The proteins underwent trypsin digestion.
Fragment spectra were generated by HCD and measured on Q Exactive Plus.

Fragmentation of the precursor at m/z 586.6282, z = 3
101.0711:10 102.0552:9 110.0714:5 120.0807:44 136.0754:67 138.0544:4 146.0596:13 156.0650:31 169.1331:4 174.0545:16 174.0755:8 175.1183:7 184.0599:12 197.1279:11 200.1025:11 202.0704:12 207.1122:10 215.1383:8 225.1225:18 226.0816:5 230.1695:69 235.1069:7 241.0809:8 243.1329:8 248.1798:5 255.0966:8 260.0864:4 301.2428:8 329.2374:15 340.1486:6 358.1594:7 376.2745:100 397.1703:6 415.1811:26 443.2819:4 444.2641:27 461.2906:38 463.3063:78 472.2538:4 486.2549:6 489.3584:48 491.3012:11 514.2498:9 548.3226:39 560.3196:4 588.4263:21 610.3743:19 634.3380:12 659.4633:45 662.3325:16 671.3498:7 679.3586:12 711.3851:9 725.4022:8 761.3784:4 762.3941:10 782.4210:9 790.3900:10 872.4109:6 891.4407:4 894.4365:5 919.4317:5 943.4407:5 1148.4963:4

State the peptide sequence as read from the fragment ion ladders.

For precursor m/z 586.6282 and charge 3+: neutral mass 1756.863 Da.

y series, C-terminal end first, starting from the mass of water plus a proton (19.018):
y1 376.2745: +357.2567 = K(+229.16)
y2 463.3063: +87.0318 = S
y3 610.3743: +147.0680 = F
y4 725.4022: +115.0279 = D
From the end of the y ladder to the whole peptide (MH+): 1032.47 = a gap of unknown composition

b-ion series, N-terminus onward, starting at 1.007 (a proton):
b1 329.2374: +328.2301 = V with the terminal +229.16
b2 444.2641: +115.0267 = D
b ion 662.3325: +218.0684 = a mass that would fit A + M(+15.99), or M + S
b ion 790.3900: +128.0575 = Q
b ion 919.4317: +129.0417 = E
b ion 1148.4963: +229.0646 = a mass that would fit D + N
The gap from the last b ion to the whole peptide (MH+, less water) is 591.36, which corresponds to a gap of unknown composition

Between the cleavages of b 919.4317 and y 725.4022, by the precursor mass: 114.04 = N

From these steps alone: [+229.1629]-VD[218.0684]QENDFSK[+229.1629].

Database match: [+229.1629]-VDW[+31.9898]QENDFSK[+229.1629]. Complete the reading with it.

W[+31.9898] accounts for the 218.0684 gap (calc. 218.069).
Its calculated mass is 1756.867 Da, and the precursor gives 1756.863.

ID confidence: probable
Peak annotations: y1 = 376.2745; y2 = 463.3063; y3 = 610.3743; y4 = 725.4022; b1 = 329.2374; b2 = 444.2641; b3 = 662.3325; b4 = 790.3900; b5 = 919.4317; b7 = 1148.4963; a1 = 301.2428; a3 = 634.3380; a4 = 762.3941; a5 = 891.4407; imm. Q = 101.0711; imm. E = 102.0552; imm. F = 120.0807; cleaved tag = 230.1695